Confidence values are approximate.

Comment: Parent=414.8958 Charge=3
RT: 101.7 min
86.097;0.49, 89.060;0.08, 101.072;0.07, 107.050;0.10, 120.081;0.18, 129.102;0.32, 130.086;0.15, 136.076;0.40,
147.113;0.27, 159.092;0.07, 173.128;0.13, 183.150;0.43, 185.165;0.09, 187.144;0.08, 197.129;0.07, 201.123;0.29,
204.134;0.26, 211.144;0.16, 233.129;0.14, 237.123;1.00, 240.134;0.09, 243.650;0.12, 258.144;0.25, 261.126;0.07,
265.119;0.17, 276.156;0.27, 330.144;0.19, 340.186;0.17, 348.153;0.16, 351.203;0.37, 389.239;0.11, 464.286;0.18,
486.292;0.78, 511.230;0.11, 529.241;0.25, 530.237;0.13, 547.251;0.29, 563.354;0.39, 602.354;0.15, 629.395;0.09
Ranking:
1. QAPYSPLPIEK, 0.99
PTMs: none
Formula: C58H91N13O17
Calculated mass: 1241.6656 Da
Order not shown by the fragments: Q1-S5, P6-L7
Assignments:
86.097	imm. L/I
101.072	a1
129.102	y1-H2O
130.086	y1-NH3
136.076	imm. Y
147.113	y1
243.650	y4^2
258.144	y2-H2O
276.156	y2
330.144	int PYS-H2O
340.186	int PIE
348.153	int PYS
389.239	y3
486.292	y4
529.241	b5-H2O
547.251	b5

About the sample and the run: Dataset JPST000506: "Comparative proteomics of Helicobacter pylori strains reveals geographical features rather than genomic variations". Conditions of this sample: organism: Helicobacter pylori. The peptides come from proteins digested with trypsin.